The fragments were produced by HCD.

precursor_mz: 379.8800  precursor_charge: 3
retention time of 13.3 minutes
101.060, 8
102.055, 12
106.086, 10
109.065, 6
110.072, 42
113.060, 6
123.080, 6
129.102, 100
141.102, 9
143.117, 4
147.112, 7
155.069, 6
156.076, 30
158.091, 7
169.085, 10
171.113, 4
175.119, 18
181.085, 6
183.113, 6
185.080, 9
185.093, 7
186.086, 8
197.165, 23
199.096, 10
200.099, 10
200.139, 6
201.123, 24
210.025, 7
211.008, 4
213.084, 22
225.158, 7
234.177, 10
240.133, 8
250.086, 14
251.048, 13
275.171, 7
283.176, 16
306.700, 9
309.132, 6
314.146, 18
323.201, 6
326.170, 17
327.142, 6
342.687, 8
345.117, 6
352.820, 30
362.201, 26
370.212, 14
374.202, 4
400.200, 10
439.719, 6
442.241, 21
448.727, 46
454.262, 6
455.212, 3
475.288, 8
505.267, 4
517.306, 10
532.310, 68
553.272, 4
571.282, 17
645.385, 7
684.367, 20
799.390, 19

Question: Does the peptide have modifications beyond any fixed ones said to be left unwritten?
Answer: Modifications to report: none.

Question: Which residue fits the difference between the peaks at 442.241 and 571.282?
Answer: The gap equals 129.041 and corresponds to glutamate (E), which has a residue mass of 129.043.

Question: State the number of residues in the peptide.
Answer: Number of residues: 10.

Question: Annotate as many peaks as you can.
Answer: 156.076 y1+ +H, 314.146 y3+ +TG, 442.241 y4+ +K, 571.282 y5+ +E, 684.367 y6+ +L, 342.687 y6++, 799.390 y7+ +D, 400.200 y7++, 448.727 y8++ +P, 505.267 y9++ +L, 454.262 b4+, 553.272 y5-H2O+, 439.719 y8-H2O++, 225.158 b2-NH3+, 275.171 b5-H2O++, 374.202 p-NH3+++, 326.170 internal LPD, 455.212 internal PDLE, 102.055 immonium E, 110.072 immonium H

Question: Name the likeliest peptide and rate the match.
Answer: KLPDLEKTGH, probability 99%

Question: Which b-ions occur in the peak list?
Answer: b4.

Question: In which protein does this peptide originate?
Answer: Golgi-resident adenosine 3',5'-bisphosphate 3'-phosphatase (BPNT2, Q9NX62), residues 349 to 358.

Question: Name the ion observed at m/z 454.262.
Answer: At m/z 454.262: b4+, corresponding to the first 4 residues (KLPD), charge 1+.